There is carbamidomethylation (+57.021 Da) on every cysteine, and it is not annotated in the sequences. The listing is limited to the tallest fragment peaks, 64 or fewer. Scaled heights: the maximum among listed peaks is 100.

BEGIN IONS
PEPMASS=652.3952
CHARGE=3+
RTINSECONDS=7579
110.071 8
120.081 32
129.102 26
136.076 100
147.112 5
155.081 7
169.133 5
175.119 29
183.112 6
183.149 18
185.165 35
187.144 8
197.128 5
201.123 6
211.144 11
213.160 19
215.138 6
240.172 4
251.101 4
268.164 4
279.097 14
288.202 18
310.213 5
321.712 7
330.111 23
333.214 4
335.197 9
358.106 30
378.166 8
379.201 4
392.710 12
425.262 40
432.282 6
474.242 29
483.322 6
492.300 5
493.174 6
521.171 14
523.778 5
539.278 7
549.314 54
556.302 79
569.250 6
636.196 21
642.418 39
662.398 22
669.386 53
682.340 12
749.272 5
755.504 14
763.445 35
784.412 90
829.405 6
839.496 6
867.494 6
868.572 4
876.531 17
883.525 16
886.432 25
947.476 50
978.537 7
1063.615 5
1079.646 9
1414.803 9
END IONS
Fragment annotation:
y1 +R: 175.119
y5: 549.314
y6 +I: 662.398
y7 +T: 763.445
y8 +L: 876.531
y14: 1414.803
b2 +LV: 213.160
b9: 883.525
b11 +PV: 1079.646
a2: 185.165
internal PVL: 310.213
immonium F: 120.081
Putative peptide: LVSLKPTSGPVLTIGLFGR - 99%
Formula: C91H155N23O24
Calculated monoisotopic mass: 1954.1615 Da
Mass error: +1.1 ppm
Matched intensity: 24%
Bonds covered: 8 of 18
Source protein: Pantetheinase (Vnn1, Q9Z0K8)
Organism: Mus musculus

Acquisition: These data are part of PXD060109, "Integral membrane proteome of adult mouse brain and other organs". The sample was taken from Mus musculus. Experimental condition: genotype: wild type; material: bladder; extract: integral membrane fraction (carbonate-extracted); time: adult. The peptides result from digestion with trypsin.